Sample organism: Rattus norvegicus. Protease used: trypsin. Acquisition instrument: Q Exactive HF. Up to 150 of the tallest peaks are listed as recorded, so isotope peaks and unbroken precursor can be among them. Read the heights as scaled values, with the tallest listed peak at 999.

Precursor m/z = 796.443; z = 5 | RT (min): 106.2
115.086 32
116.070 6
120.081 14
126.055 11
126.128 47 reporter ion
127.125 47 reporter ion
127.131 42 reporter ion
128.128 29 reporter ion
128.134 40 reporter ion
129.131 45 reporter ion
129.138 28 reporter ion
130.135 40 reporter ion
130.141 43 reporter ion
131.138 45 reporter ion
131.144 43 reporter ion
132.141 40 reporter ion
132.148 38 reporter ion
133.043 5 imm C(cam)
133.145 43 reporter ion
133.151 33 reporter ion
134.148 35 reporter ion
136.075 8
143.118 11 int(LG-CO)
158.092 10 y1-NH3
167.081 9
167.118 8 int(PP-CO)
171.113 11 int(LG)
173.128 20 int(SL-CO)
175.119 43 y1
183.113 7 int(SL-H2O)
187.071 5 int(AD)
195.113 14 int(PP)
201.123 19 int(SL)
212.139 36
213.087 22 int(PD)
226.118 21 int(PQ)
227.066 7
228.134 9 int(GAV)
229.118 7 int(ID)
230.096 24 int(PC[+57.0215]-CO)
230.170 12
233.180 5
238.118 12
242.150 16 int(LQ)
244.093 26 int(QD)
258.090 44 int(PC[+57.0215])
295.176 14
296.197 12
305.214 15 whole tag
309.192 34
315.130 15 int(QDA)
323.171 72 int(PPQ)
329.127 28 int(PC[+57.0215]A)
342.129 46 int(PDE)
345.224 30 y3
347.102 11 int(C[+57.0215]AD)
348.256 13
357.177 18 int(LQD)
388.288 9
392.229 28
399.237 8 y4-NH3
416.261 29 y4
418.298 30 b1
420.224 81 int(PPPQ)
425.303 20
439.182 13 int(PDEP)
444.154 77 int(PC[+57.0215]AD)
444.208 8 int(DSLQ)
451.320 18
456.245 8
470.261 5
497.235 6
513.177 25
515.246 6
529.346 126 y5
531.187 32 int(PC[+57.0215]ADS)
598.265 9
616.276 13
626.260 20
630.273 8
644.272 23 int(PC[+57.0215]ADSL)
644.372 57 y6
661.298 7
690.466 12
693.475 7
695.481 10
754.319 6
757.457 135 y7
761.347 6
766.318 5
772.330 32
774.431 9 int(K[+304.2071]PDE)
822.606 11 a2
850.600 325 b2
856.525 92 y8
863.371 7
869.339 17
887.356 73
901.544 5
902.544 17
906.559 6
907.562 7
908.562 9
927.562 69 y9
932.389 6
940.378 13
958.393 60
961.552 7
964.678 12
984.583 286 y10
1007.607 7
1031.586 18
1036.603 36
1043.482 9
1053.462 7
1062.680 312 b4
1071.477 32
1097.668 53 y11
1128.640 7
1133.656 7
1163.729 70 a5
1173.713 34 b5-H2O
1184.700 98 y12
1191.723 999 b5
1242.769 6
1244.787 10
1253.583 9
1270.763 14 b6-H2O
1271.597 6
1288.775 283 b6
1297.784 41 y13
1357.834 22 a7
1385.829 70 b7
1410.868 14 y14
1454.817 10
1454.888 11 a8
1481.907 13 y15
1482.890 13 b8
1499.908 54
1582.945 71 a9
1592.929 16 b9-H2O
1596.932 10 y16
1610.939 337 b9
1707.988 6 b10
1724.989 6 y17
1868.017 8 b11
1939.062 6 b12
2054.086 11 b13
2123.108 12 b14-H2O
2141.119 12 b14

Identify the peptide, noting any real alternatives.
[+304.2071]-LK[+304.2071]PDEPPPQPC[+57.0215]ADSLQDALLSLGAVIDIAGLR (firm)

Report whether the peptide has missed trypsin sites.
No site was missed.

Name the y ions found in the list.
y1, y3, y4, y5, y6, y7, y8, y9, y10, y11, y12, y13, y14, y15, y16 and y17.

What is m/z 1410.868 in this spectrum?
Ion y14 is the peak at m/z 1410.868: the last 14 residues (LLSLGAVIDIAGLR), charge 1+.

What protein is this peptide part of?
cGMP-dependent 3',5'-cyclic phosphodiesterase (Pde2a, Q01062), residues 24 to 55.